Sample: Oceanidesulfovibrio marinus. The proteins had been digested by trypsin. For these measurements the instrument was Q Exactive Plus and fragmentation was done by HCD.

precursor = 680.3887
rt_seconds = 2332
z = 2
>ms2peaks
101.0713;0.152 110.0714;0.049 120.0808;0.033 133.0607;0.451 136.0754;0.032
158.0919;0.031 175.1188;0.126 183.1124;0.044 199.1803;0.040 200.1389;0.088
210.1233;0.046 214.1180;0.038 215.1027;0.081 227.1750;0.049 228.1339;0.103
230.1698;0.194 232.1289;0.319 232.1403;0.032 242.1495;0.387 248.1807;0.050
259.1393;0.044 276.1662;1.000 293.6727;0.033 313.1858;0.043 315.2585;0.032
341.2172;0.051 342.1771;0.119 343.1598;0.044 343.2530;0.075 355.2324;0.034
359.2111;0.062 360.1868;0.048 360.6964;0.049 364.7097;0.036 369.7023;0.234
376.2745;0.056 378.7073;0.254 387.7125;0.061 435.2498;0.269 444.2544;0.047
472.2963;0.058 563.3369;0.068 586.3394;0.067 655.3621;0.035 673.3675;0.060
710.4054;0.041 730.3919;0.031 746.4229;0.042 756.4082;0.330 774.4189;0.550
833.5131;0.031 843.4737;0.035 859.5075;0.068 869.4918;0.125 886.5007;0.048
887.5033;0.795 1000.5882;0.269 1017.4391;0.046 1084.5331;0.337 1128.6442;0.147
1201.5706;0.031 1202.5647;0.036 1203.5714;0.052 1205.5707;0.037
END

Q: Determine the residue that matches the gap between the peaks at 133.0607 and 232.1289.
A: Gap: 99.0682 | Match: valine (V) | Residue mass: 99.0684

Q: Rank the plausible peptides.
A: (+229.16)-EINSTIIQVN (prob. 0.99)

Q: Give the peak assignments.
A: imm(Q) at 101.0713, y1 at 133.0607, internal II-CO at 199.1803, internal IN-CO at 200.1389, y2-H2O at 214.1180, y2-NH3 at 215.1027, internal II at 227.1750, internal IN at 228.1339, cleaved tag at 230.1698, y2 at 232.1289, internal IQ at 242.1495, internal IQV at 341.2172, y3-H2O at 342.1771, y3-NH3 at 343.1598, internal IIQ at 355.2324, b1 at 359.2111, y3 at 360.1868, b2 at 472.2963, b3 at 586.3394, b4-H2O at 655.3621, b4 at 673.3675, a5 at 746.4229, b5-H2O at 756.4082, b5 at 774.4189, a6 at 859.5075, b6-H2O at 869.4918, b6 at 887.5033, b7 at 1000.5882, b8 at 1128.6442

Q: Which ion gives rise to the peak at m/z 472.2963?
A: The signal at m/z 472.2963 corresponds to b2, namely the first 2 residues (EI), charge 1+.

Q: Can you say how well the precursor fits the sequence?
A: Theoretical m/z = 680.3877, thus error = +1.5 ppm.

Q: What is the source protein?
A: indole-3-glycerol-phosphate synthase (E8L03_13425, A0ABX6NGZ5), residues 173 to 182; number of other genes with the same peptide: 1.